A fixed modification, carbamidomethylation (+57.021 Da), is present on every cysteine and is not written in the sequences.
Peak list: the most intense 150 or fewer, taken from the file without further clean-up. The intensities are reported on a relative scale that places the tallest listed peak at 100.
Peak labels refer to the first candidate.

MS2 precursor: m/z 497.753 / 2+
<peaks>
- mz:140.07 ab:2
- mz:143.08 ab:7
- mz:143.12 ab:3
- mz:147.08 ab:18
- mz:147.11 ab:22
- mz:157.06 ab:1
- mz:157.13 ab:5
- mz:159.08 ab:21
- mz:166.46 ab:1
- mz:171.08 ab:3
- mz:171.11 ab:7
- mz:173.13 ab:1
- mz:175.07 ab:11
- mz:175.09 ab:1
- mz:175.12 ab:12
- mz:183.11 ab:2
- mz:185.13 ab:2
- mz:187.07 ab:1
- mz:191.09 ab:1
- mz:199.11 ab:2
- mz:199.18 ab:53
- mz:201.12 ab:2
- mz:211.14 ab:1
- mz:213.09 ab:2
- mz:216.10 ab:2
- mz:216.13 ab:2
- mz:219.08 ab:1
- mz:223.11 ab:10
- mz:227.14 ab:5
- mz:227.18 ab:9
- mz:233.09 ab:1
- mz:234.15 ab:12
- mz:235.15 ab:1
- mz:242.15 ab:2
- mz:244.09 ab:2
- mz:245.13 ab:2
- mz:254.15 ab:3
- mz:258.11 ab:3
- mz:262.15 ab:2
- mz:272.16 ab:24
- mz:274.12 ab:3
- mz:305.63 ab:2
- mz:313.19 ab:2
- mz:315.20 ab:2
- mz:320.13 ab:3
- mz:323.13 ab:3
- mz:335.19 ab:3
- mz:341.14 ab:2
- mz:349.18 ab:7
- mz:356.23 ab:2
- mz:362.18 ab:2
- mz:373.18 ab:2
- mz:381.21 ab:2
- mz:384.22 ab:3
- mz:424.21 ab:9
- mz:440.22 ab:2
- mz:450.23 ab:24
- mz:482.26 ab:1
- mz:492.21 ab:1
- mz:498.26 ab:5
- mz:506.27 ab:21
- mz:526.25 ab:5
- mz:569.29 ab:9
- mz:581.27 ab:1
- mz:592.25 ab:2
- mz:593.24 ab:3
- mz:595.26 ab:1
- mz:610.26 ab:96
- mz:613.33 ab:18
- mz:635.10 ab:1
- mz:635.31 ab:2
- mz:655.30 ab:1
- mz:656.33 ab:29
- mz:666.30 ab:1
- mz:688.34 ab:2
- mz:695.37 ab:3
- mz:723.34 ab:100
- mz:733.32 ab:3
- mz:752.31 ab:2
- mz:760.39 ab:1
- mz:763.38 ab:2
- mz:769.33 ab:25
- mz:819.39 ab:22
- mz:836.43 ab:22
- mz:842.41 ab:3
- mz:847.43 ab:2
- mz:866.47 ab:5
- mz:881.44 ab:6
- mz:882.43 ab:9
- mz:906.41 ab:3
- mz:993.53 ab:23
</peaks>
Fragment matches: y6 723.34, y5 610.26, int IL-CO 199.18, b3 272.16, y4 450.23, y7 836.43, b2 159.08, int SS-CO 147.08, y1 175.12, int SS 175.07, int IL 227.18, y3 349.18, int AI-CO 157.13, b3-H2O 254.15, int LC 274.12, y5-NH3 593.24, int AI 185.13, y5 2+ 305.63, y2 262.15, y6 2+ 362.18, y5-H2O 592.25, y2-NH3 245.13, int SS-H2O 157.06
Putative peptide: SAILCTSSR - 99%
PTMs: only the fixed ones
Monoisotopic mass: 993.4913 Da
Cleavages seen: 7 of 8
Organism: Caenorhabditis elegans
Precursor neutral mass: 993.491 Da

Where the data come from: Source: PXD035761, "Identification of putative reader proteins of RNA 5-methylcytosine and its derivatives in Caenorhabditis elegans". The sample analysed here came from Caenorhabditis elegans. Sample conditions: material: whole worm lysate, RNA bait pulldown; time: gravid adult; medium: NGM plates with E. coli HB101. Proteolysis: trypsin. The spectra were recorded on Q Exactive. Fragment peaks have been charge-reduced to 1+ wherever their charge could be determined.